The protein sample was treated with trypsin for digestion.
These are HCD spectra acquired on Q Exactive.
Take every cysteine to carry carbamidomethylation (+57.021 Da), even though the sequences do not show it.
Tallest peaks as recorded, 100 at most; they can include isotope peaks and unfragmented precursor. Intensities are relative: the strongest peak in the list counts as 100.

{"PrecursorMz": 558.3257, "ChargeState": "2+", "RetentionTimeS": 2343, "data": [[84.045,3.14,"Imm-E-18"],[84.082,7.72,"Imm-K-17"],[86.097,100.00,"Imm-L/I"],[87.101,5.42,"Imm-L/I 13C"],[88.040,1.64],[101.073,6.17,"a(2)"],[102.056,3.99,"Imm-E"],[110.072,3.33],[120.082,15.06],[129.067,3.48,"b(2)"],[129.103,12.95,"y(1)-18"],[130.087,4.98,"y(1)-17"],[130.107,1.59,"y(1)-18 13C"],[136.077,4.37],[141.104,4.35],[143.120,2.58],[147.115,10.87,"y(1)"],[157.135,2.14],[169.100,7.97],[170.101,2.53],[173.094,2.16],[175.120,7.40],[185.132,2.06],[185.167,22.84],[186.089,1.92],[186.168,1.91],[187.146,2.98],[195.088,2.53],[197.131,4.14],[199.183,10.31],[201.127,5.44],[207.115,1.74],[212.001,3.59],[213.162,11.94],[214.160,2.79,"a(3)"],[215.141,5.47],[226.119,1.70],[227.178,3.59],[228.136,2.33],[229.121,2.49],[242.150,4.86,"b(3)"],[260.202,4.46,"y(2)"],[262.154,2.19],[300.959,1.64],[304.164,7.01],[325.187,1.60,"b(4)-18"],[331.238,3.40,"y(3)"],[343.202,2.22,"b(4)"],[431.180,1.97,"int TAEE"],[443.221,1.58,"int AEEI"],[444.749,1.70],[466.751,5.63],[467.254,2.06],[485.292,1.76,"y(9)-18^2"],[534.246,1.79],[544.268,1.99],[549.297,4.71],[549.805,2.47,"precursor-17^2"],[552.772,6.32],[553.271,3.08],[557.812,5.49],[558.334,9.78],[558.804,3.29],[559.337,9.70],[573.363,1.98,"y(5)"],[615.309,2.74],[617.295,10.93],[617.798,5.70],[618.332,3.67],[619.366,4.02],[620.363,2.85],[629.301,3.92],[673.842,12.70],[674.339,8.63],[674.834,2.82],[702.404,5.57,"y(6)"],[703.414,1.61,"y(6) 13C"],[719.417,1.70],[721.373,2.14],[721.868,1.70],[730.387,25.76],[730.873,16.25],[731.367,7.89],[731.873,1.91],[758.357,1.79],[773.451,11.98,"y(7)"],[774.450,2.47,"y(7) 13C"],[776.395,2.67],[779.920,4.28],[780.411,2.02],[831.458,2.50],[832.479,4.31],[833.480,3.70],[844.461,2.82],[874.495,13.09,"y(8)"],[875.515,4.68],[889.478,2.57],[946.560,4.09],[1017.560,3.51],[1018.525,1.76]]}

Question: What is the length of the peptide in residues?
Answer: It contains 11 residues.

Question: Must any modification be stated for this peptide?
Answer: No, there is none to report.

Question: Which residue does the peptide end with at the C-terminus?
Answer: Residue: lysine (K).

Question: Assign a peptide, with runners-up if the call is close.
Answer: GALTAEEIALK 0.99